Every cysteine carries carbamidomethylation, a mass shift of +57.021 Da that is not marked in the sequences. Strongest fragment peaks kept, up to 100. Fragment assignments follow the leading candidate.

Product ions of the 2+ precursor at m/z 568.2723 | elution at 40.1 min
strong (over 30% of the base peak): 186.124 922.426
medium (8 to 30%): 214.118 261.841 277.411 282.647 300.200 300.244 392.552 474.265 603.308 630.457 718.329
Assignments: 186.12: a2, 214.12: b2, 474.27: y4, 603.31: y5, 718.33: y6, 922.43: y8
Best candidate: NVGFDEVAER
Probability correct: 90%
Modifications: none
Error: -0.4 ppm
Intensity explained: 79%
Bonds covered: 4 of 9

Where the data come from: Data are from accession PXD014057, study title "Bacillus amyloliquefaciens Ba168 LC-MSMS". The specimen is from Bacillus amyloliquefaciens. The sample: strain: Ba168 (CGMCC 6462); material: culture supernatant proteins; medium: inorganic nitrogen medium (glucose, ammonium sulfate); time: 72 h; extract: ammonium sulfate precipitate, tryptic digest. Proteolytic enzyme: trypsin. The data come from Q Exactive.